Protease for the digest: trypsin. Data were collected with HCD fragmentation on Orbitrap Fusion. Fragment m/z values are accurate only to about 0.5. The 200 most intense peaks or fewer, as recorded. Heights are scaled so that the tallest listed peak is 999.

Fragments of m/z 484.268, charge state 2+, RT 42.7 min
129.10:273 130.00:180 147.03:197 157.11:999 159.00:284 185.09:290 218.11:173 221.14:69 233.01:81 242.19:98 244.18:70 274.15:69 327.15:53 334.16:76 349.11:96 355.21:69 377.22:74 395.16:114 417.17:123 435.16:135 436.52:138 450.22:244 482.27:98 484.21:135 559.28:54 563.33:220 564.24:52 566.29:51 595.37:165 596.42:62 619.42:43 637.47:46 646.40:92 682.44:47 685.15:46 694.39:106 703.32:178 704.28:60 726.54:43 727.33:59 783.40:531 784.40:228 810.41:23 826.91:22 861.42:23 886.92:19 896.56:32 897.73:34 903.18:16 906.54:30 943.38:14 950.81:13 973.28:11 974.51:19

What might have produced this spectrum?
ALGYITMAK
Estimated confidence: confident, 99%

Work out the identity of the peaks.
129.10 is y1-H2O | 147.03 is y1 | 157.11 is a2 | 185.09 is b2 | 218.11 is y2 | 242.19 is b3 | 349.11 is y3 | 377.22 is a4 | 450.22 is y4 | 563.33 is y5 | 564.24 is y5 isotope | 619.42 is b6 | 783.40 is y7 | 784.40 is y7 isotope | 896.56 is y8

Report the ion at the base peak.
That peak, m/z 157.11, is a2: the first 2 residues (AL), charge 1+, minus CO.

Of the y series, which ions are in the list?
y1, y2, y3, y4, y5, y7 and y8.